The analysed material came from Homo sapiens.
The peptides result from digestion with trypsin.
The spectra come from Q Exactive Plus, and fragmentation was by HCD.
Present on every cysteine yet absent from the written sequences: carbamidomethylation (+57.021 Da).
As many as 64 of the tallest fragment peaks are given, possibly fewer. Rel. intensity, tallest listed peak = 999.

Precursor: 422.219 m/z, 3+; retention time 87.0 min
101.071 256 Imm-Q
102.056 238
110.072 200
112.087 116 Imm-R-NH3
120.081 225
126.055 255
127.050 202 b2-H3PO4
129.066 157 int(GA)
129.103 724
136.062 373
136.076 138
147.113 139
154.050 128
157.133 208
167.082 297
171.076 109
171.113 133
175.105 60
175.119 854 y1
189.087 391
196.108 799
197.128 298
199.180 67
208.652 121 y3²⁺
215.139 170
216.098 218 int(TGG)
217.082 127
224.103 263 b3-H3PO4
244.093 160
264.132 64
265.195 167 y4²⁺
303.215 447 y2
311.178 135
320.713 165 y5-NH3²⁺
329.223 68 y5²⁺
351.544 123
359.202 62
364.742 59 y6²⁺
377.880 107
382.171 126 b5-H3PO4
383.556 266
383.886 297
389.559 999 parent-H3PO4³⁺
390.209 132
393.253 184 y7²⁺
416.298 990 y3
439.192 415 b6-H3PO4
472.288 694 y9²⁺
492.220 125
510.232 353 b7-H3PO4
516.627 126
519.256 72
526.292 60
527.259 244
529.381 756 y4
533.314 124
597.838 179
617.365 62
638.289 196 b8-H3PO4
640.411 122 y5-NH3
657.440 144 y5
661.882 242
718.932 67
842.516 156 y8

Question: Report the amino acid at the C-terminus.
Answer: Arginine (R)

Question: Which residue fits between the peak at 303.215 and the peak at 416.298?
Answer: The two peaks differ by 113.083; this matches leucine or isoleucine (L/I), residue mass 113.084.

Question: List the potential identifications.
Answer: GS[Phospho]PTGGAQLLKR
Reliability: secure, 99%